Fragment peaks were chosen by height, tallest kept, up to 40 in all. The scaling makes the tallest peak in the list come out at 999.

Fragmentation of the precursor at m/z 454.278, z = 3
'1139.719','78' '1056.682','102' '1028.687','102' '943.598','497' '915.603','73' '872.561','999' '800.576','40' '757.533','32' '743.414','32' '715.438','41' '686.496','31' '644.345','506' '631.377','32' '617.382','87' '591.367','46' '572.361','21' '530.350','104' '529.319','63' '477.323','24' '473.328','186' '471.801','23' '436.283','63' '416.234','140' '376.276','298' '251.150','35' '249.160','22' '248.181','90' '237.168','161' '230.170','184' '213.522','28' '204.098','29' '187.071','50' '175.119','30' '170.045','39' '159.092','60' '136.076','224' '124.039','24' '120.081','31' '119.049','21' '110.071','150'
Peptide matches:
- (+229.16)-K(+229.16)VADALTNA - 99%
Elemental formula: C54[13C]8H107N13[15N]2O18 | Backbone bonds with an ion: 6 of 8 | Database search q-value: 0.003 | Source protein: Hemoglobin subunit alpha (HBA1, P69905) | Species: Homo sapiens | Termini: one end was not made by the enzyme
Peak assignments: [(204.098, "y2"), (686.496, "b2"), (757.533, "b3"), (872.561, "b4"), (943.598, "b5"), (1056.682, "b6"), (187.071, "y2-NH3"), (1139.719, "b7-H2O"), (915.603, "a5"), (1028.687, "a6"), (230.170, "whole tag")]

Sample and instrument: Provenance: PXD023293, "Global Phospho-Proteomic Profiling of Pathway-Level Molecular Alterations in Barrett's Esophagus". This one is from Homo sapiens. Experimental condition: material: esophageal biopsy; multiplexed: Barrett's esophagus, paired adjacent normal and non-Barrett's control biopsies. The digest was prepared with trypsin. Spectrometer: Q Exactive HF-X. Processing: isotope clusters collapsed and converted to charge 1; other peaks left as measured.